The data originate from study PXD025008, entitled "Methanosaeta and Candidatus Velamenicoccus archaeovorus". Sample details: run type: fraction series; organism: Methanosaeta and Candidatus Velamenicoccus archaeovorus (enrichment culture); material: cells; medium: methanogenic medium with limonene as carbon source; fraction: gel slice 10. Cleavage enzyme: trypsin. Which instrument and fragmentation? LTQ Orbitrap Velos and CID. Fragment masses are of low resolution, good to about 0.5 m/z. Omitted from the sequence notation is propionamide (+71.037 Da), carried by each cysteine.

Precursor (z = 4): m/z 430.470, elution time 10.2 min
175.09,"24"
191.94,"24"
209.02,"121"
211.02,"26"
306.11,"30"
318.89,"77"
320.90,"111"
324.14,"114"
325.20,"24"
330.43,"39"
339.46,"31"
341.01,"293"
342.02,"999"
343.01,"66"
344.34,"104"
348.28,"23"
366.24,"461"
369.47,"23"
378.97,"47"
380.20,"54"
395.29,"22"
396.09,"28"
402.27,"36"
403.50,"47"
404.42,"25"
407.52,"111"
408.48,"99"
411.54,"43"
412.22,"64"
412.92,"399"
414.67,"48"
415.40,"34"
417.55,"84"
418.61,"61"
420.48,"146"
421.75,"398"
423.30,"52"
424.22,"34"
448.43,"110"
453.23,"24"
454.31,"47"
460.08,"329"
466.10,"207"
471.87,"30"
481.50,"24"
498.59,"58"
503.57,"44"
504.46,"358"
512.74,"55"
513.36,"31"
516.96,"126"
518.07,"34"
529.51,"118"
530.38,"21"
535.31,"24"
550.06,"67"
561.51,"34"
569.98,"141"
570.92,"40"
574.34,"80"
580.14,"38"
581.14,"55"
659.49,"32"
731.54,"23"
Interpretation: AHDEKNEAHIGDKVR [99%]
Modifications: none
Chemical formula: C71H115N25O25
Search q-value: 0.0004
Neutral mass: 1717.851 Da
Stretches of unproven order: A1-H2, N6-H9, G11-D12, K13-V14
Fragment annotation: [(175.09, "y1+"), (402.27, "y3+"), (574.34, "y5+"), (344.34, "y6++"), (569.98, "y10++"), (466.10, "y12+++"), (504.46, "y13+++"), (209.02, "b2+"), (324.14, "b3+"), (453.23, "b4+"), (581.14, "b5+"), (516.96, "b9++"), (412.92, "y7++ or b7++"), (448.43, "y8++ or b8++")]